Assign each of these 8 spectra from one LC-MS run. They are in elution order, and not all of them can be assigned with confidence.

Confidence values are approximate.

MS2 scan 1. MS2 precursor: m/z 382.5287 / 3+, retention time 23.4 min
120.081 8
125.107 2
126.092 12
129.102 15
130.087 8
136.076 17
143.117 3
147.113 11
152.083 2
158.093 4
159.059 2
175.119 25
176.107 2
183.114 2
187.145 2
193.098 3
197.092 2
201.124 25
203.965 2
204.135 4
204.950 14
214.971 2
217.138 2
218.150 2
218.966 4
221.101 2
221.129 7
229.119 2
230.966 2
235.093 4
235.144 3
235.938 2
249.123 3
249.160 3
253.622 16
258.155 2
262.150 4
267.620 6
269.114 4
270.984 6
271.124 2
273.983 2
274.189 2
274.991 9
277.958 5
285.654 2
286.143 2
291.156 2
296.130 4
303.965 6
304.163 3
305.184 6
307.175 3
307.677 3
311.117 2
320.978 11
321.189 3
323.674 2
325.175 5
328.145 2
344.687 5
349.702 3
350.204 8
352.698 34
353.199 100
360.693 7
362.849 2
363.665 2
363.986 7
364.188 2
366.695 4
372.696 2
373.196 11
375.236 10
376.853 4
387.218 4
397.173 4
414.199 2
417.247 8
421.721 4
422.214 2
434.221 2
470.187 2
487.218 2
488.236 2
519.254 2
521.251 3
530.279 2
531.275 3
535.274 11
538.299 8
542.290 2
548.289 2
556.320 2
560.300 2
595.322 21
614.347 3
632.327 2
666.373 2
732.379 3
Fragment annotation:
175.119: y1+
262.150: y2+
375.236: y3+
538.299: y4+
595.322: y5+
732.379: y6+
366.695: y6++
488.236: y8++
286.143: b2+
414.199: b3+
158.093: y1-NH3+
421.721: y7-H2O++
422.214: y7-NH3++
269.114: b2-NH3+
397.173: b3-NH3+
267.620: b4-NH3++
296.130: b5-NH3++
143.117: a1+
376.853: parent-NH3+++
364.188: int. YIS
136.076: Y immonium
Proposed peptide: [Acetyl]-KDQHGYISR, tentative, 55%

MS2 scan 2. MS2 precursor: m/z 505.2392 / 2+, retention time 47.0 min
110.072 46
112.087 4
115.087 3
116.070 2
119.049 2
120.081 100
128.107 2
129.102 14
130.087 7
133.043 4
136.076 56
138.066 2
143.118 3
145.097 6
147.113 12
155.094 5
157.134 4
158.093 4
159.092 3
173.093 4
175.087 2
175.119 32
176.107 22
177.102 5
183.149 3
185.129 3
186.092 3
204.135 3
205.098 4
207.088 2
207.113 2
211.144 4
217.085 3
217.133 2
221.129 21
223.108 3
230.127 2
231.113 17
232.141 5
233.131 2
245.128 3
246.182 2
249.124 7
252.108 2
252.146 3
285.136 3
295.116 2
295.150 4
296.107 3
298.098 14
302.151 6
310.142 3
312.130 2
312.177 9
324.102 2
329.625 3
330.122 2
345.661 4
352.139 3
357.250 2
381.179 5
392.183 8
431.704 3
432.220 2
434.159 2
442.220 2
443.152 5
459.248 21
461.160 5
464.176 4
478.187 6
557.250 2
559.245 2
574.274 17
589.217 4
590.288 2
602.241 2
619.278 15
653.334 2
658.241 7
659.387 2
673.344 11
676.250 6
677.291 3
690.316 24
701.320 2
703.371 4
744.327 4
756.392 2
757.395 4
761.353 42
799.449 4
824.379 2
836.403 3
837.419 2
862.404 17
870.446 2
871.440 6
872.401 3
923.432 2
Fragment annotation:
175.119: y1+
312.177: y2+
459.248: y3+
619.278: y4+
310.142: y4++
690.316: y5+
345.661: y5++
761.353: y6+
381.179: y6++
862.404: y7+
431.704: y7++
249.124: b2+
158.093: y1-NH3+
295.150: y2-NH3+
442.220: y3-NH3+
744.327: y6-NH3+
231.113: b2-H2O+
302.151: b3-H2O+
221.129: a2+
145.097: int. TA-CO
173.093: int. TA
285.136: int. FH
110.072: H immonium
112.087: R-NH3 immonium
120.081: F immonium
133.043: C(cam) immonium
Proposed peptide: FTAAC[Carbamidomethyl]FHR, firm, 99%
Modified residues: carbamidomethylation on C5

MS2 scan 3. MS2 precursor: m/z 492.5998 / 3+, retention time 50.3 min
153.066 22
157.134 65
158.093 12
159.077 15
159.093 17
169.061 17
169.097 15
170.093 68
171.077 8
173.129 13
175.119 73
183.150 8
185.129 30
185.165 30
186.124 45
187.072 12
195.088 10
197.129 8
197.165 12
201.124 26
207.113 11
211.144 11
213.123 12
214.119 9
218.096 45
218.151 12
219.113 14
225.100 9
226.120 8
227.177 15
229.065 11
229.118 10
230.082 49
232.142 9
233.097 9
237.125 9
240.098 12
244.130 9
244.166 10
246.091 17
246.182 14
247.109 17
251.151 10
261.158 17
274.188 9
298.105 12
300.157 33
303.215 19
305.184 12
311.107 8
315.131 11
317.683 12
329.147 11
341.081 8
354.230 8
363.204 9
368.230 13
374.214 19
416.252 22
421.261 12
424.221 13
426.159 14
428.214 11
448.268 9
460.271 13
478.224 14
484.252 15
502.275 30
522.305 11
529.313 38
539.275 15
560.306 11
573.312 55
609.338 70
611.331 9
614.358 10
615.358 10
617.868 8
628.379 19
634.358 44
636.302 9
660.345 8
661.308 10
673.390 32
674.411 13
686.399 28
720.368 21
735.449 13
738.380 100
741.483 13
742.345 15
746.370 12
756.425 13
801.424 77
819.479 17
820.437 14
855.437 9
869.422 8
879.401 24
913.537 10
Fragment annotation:
261.158: y2+
424.221: y3+
634.358: y5+
317.683: y5++
819.479: y7+
673.390: y12++
187.072: b2+
244.130: y2-NH3+
169.061: b2-H2O+
298.105: b3-H2O+
426.159: b4-H2O+
159.077: a2+
Proposed peptide: EGEQLVGKPLYNK as its M+1 isotope, tentative, 60%

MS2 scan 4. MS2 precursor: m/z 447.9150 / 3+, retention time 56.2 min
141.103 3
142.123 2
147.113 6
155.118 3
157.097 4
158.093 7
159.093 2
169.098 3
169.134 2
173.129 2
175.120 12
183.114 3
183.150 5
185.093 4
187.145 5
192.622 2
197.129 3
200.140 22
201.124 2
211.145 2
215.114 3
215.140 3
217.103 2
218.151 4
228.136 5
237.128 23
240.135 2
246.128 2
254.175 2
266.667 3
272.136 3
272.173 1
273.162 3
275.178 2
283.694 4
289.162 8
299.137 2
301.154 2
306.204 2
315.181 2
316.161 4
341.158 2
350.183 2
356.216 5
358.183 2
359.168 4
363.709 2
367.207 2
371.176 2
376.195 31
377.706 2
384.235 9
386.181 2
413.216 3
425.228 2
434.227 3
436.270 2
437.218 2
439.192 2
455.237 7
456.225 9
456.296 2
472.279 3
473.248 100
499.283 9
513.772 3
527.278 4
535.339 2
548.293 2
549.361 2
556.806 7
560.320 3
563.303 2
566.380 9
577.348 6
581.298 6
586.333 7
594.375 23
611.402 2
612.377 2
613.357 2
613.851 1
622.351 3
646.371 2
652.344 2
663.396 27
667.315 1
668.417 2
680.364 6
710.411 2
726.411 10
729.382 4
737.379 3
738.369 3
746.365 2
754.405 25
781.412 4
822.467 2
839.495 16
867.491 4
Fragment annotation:
175.120: y1+
289.162: y3+
376.195: y4+
473.248: y5+
237.128: y5++
586.333: y6+
746.365: y7+
556.806: y10++
228.136: b2+
384.235: b3+
192.622: b3++
594.375: b5+
754.405: b6+
377.706: b6++
867.491: b7+
158.093: y1-NH3+
215.114: y2-NH3+
272.136: y3-NH3+
358.183: y4-H2O+
359.168: y4-NH3+
455.237: y5-H2O+
456.225: y5-NH3+
548.293: y10-NH3++
367.207: b3-NH3+
577.348: b5-NH3+
737.379: b6-NH3+
200.140: a2+
566.380: a5+
726.411: a6+
839.495: a7+
157.097: int. PS-CO
183.150: int. PI-CO
185.093: int. PS
211.145: int. PI
299.137: int. PSGG
371.176: int. PIC[Carbamidomethyl]
527.278: int. RPIC[Carbamidomethyl]
Proposed peptide: NIRPIC[Carbamidomethyl]LPSGGR as its M+2 isotope, firm, 99%
Modified residues: carbamidomethylation on C6

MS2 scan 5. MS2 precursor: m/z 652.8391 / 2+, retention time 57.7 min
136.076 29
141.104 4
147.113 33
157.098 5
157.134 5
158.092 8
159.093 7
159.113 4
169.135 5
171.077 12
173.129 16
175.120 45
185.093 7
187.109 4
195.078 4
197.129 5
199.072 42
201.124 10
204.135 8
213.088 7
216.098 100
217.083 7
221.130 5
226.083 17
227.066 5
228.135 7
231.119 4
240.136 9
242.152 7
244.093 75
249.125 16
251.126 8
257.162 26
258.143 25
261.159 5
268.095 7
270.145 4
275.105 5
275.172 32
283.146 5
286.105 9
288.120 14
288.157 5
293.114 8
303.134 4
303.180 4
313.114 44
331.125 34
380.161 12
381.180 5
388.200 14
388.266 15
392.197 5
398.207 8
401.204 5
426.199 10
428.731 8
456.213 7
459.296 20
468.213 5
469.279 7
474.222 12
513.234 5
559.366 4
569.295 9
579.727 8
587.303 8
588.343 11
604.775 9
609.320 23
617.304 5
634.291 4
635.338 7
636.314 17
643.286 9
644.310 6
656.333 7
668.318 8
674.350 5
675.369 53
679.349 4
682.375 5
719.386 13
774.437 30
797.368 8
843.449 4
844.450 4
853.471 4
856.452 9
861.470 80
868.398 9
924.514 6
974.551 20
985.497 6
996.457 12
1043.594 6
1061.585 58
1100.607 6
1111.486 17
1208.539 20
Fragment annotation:
147.113: y1+
275.172: y2+
459.296: y4+
675.369: y6+
774.437: y7+
861.470: y8+
974.551: y9+
1061.585: y10+
244.093: b2+
331.125: b3+
257.162: y2-H2O+
258.143: y2-NH3+
844.450: y8-NH3+
587.303: y11-NH3++
226.083: b2-H2O+
313.114: b3-H2O+
426.199: b4-H2O+
513.234: b5-H2O+
216.098: a2+
303.134: a3+
159.113: int. SV-CO
173.129: int. SL-CO
187.109: int. SV
199.072: int. ES-H2O
201.124: int. SL
217.083: int. ES
242.152: int. IQ
270.145: int. SLS-H2O
288.120: int. SEA
288.157: int. SLS
401.204: int. SEAI
Proposed peptide: [Carbamidomethyl]-GESLSVSEAIQK, tentative, 45%; or GE[Carbamidomethyl]SLSVSEAIQK, speculative, 25%

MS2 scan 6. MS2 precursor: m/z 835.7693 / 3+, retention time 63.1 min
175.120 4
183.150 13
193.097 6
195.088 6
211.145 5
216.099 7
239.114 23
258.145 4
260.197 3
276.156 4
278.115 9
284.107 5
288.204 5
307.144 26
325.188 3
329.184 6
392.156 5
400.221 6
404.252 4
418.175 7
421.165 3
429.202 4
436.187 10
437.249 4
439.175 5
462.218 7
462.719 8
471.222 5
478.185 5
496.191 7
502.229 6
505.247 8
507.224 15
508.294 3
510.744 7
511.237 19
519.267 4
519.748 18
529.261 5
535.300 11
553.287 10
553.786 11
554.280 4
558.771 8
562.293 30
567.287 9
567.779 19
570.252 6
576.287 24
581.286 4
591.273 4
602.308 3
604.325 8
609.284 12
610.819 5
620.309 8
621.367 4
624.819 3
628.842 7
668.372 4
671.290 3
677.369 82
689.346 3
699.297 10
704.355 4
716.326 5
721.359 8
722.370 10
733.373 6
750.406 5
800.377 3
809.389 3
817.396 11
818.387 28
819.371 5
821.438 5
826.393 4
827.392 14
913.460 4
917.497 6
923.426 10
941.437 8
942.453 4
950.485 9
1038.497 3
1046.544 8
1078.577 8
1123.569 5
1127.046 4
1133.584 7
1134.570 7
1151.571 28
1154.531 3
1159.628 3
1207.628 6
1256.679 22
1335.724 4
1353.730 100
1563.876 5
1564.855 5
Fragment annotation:
276.156: y2+
404.252: y3+
604.325: y5+
733.373: y6+
917.497: y8+
1046.544: y9+
1159.628: y10+
1256.679: y11+
628.842: y11++
1353.730: y12+
677.369: y12++
1563.876: y14+
239.114: b2+
570.252: b5+
699.297: b6+
827.392: b7+
941.437: b8+
471.222: b8++
1038.497: b9+
519.748: b9++
1151.571: b10+
576.287: b10++
624.819: b11++
258.145: y2-H2O+
1335.724: y12-H2O+
809.389: b7-H2O+
923.426: b8-H2O+
462.218: b8-H2O++
510.744: b9-H2O++
511.237: b9-NH3++
567.287: b10-H2O++
567.779: b10-NH3++
183.150: int. PL-CO
211.145: int. PL
325.188: int. NPL
329.184: int. AEK
462.719: b8-H2O++ iso1
Proposed peptide: HTTTEEKNPLPPIEAIEAEKEK as its M+1 isotope, firm, 99%
Modified residues: none

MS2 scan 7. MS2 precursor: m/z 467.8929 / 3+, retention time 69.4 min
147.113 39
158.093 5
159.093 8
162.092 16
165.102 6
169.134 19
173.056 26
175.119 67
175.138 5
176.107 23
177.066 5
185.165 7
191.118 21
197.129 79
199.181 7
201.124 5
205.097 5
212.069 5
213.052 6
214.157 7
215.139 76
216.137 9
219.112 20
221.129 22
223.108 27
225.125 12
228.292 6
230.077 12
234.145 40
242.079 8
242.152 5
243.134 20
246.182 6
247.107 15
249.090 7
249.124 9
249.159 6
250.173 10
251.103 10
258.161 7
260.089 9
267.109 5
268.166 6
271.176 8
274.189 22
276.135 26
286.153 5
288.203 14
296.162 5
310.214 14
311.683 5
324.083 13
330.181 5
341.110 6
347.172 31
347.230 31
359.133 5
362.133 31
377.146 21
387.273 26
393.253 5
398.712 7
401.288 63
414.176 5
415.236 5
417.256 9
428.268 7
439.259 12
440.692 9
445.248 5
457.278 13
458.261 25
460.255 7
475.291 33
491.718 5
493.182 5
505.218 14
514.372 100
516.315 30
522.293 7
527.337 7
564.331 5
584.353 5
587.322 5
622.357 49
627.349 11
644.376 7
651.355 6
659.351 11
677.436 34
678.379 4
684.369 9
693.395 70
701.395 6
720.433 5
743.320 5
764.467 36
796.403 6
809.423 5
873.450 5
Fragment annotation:
147.113: y1+
246.182: y2+
393.253: y3+
197.129: y3++
522.293: y4+
659.351: y5+
330.181: y5++
796.403: y6+
398.712: y6++
247.107: b2+
362.133: b3+
493.182: b4+
743.320: b6+
440.692: b7++
505.218: b8++
162.092: a1+
219.112: a2+
Proposed peptide: [Delta:H(2)C(2)]-YGDMLHHEFVK, fair, 80%

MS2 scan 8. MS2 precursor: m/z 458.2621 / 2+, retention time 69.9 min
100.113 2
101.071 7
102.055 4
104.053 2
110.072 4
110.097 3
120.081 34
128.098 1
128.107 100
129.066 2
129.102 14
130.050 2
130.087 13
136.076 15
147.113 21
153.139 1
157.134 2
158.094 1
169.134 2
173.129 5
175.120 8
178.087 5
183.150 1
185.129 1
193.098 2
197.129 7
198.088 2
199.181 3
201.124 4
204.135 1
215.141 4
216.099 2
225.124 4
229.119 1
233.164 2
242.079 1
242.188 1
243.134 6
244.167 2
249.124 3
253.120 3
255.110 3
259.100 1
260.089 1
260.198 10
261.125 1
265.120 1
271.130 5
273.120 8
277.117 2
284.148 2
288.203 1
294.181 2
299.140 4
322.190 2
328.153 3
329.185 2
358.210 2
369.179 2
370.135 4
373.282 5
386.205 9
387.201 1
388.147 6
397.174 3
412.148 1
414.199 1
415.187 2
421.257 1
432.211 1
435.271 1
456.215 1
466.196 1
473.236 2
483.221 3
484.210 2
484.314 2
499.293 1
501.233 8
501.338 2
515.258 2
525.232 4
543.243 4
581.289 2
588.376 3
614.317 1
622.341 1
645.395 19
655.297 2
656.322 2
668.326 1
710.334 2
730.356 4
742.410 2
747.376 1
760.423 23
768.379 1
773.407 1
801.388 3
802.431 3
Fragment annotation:
147.113: y1+
260.198: y2+
373.282: y3+
501.338: y4+
588.376: y5+
645.395: y6+
760.423: y7+
271.130: b2+
328.153: b3+
415.187: b4+
543.243: b5+
656.322: b6+
129.102: y1-H2O+
130.087: y1-NH3+
242.188: y2-H2O+
484.314: y4-NH3+
742.410: y7-H2O+
253.120: b2-H2O+
397.174: b4-H2O+
525.232: b5-H2O+
128.107: a1+
243.134: a2+
198.088: int. SQ-H2O
216.099: int. SQ
242.079: int. DGS-H2O
255.110: int. GSQ-H2O
260.089: int. DGS
273.120: int. GSQ
329.185: int. SQL
386.205: int. GSQL
388.147: int. DGSQ
101.071: Q immonium
Proposed peptide: [Acetyl]-LDGSQLIK, good, 90%
Modified residues: acetylation on the N-terminus

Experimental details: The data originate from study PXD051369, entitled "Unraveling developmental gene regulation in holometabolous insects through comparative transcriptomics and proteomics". Sample species: Bombyx mori. Experimental condition: material: whole animal; time: pupa, day 3 post-pupation; stage: pupa. Digestion was done with trypsin. How were the spectra acquired? On Orbitrap Exploris 480, using HCD.